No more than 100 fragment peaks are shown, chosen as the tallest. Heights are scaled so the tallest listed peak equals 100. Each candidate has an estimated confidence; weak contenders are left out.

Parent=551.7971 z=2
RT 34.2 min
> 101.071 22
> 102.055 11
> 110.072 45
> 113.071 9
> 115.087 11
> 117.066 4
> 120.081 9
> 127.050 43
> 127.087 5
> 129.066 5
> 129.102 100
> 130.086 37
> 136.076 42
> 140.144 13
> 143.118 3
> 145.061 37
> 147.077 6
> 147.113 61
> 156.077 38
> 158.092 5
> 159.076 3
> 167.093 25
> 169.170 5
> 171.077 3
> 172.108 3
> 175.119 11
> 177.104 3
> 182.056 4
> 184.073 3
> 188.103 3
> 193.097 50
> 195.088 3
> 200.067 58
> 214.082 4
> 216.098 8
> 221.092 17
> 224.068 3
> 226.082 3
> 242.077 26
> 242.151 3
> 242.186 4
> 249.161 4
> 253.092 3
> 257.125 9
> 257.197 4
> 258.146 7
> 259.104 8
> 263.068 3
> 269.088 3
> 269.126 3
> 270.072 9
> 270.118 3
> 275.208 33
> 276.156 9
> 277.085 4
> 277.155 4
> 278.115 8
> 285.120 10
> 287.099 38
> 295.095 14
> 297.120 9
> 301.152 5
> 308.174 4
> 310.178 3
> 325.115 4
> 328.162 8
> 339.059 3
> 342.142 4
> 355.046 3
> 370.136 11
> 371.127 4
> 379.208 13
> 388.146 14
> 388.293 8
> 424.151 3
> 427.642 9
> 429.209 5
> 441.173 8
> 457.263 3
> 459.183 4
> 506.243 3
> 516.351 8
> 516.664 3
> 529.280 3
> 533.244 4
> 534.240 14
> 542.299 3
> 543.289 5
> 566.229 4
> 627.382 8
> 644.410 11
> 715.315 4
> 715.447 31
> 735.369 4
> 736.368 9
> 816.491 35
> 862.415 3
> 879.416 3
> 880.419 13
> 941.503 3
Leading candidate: (cam)-DNTAQQIKK
Chance of being right: 40%
Also possible: D(cam)NTAQQIKK 20%
The peaks do not settle the modification site.
Peak labels (top candidate): 129.102 = y1-H2O; 147.113 = y1; 287.099 = b2; 145.061 = a1; 130.086 = y1-NH3; 816.491 = y7; 275.208 = y2; 715.447 = y6; 101.071 = imm. Q; 388.146 = b3; 370.136 = b3-H2O; 644.410 = y5; 270.072 = b2-NH3; 441.173 = b4-H2O; 328.162 = int. AQQ; 388.293 = y3; 516.351 = y4; 627.382 = y5-NH3; 259.104 = a2; 543.289 = precursor-NH3²⁺; 301.152 = int. TAQ; 429.209 = int. TAQQ; 257.197 = y2-H2O; 459.183 = b4; 457.263 = y8-NH3²⁺; 269.088 = b2-H2O

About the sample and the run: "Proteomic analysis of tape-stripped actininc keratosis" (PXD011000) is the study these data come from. Species of origin: Homo sapiens. Sample conditions: material: skin stratum corneum (tape strip); clinical group: actinic keratosis lesion. Digestion: trypsin. Fragmentation: HCD; instrument: Q Exactive.